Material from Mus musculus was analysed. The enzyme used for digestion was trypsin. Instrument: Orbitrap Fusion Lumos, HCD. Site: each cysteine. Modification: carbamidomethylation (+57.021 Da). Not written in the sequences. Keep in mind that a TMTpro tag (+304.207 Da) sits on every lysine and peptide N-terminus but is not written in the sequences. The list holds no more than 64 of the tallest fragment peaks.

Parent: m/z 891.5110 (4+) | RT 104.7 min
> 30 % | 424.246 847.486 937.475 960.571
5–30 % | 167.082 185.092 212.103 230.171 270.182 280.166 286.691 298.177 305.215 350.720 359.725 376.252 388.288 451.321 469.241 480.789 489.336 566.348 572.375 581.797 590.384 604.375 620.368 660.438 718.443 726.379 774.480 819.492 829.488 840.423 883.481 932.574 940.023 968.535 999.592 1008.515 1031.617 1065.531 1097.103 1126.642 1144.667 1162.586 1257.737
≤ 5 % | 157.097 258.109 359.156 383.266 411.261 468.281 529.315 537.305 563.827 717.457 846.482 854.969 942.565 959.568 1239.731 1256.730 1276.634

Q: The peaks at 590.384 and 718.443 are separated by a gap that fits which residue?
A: Observed difference: 128.059. Matching residue: glutamine (Q). Residue mass: 128.059.

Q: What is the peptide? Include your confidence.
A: {"AITQELPSLLGSIGLGKNPGAPNCDK": "secure"}

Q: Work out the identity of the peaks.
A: 960.57 = b6, 847.49 = b5, 937.48 = y5, 1162.59 = y8, 489.34 = b2, 451.32 = y1, 718.44 = b4, 280.17 = internal-LPS-H2O, 968.54 = y13^2, 469.24 = y5^2, 590.38 = b3, 883.48 = y11^2, 167.08 = internal-PS-H2O, 376.25 = b1, 298.18 = internal-LPS, 726.38 = y3, 305.22 = tag ion, 566.35 = y2, 581.80 = y8^2, 185.09 = internal-PS, 1097.10 = y16^2, 604.38 = internal-GKN, 212.10 = internal-NP, 932.57 = a6, 660.44 = internal-GLGK, 572.38 = b3-H2O, 819.49 = a5, 1008.52 = y6, 1126.64 = b8-H2O, 840.42 = y4, 1257.74 = b9, 940.02 = y12^2, 1065.53 = y7, 258.11 = internal-QE, 411.26 = internal-LPSL, 854.97 = y10^2, 942.57 = b6-H2O, 1276.63 = y9, 1239.73 = b9-H2O, 717.46 = internal-LGKN, 157.10 = internal-PS-CO, 359.16 = internal-TQE, 468.28 = internal-PSLLG